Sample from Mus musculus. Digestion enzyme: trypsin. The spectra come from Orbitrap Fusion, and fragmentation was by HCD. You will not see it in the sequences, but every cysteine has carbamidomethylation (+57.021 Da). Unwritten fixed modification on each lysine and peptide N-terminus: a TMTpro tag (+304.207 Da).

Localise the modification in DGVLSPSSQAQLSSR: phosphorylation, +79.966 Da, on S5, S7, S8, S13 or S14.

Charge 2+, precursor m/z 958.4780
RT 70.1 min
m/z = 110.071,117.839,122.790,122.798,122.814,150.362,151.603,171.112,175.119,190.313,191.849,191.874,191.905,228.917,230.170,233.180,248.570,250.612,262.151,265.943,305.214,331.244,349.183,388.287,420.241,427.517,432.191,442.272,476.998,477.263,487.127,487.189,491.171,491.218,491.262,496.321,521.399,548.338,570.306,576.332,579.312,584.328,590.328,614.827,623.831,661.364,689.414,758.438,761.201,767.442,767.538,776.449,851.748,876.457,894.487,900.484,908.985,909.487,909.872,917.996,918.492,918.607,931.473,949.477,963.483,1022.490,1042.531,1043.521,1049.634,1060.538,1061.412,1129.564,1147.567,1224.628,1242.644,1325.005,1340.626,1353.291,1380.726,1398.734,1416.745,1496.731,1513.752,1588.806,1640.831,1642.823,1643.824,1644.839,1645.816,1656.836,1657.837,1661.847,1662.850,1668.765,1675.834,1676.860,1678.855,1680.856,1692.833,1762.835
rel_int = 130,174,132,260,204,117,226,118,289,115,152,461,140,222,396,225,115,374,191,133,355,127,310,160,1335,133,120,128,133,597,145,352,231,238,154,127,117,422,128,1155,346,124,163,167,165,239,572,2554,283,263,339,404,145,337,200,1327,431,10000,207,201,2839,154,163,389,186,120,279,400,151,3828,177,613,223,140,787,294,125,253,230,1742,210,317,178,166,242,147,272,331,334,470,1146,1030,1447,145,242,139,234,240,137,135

The modification is assigned to S5: DGVLS[+79.9663]PSSQAQLSSR. For y9 at 963.483 and y10 at 1060.538, S5 gives a match and placement on S7 gives none. Compatible with y8 at 876.457, y9 at 963.483 and y10 at 1060.538: S5. Not compatible: S8. Fits S5, not S13: y3 at 349.183, y8 at 876.457 and y10 at 1060.538.

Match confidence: near certain
Marked peaks: 175.119 = y1; 262.151 = y2; 349.183 = y3; 590.328 = y5; 661.364 = y6; 876.457 = y8; 963.483 = y9; 1060.538 = y10; 1340.626 = y12; 420.241 = b1; 477.263 = b2; 576.332 = b3; 689.414 = b4; 1042.531 = y10-H2O; 1043.521 = y10-NH3; 1129.564 = y11-H3PO4; 1242.644 = y12-H3PO4; 1398.734 = y14-H3PO4; 758.438 = b5-H3PO4; 1022.490 = b7-H2O; 548.338 = a3; 909.487 = parent-H3PO4(2+); 949.477 = parent-H2O(2+); 305.214 = cleaved tag